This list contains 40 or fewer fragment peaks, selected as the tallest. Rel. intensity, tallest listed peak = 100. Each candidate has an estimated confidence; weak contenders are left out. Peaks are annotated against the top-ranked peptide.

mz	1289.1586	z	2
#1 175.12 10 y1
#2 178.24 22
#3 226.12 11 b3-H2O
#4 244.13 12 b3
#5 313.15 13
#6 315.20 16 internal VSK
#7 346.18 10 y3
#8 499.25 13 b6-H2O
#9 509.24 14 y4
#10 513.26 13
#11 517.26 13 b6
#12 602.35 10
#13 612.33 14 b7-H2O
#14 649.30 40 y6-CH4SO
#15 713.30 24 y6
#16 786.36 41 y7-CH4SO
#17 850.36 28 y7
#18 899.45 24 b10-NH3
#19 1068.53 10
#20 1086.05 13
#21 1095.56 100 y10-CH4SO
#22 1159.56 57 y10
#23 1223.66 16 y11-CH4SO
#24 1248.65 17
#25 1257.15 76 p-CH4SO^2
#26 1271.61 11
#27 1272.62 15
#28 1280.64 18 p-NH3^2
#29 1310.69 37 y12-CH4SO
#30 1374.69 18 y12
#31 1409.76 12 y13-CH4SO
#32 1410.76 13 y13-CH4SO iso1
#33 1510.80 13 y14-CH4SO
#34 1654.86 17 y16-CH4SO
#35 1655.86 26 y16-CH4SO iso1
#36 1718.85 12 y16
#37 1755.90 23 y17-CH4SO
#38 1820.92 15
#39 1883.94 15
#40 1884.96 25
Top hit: VSGVSSIQTGSTVSKPVIHGM[+15.9949]YGNR - high, 90%
Modifications: oxidation on M21; Calculated mass: 2576.3017 Da; Explained intensity: 80%; Bonds covered: 10 of 24; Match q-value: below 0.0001

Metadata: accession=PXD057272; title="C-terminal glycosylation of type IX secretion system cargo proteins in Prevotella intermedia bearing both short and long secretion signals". Organism(s): Prevotella intermedia ATCC 25611 = DSM 20706. Conditions of this sample: strain: ATCC 25611; medium: brain-heart infusion and tryptic soy broth with hemin, vitamin K and cysteine; time: 24 h growth. Proteolysis: trypsin. The measurements were made on Orbitrap Fusion Lumos.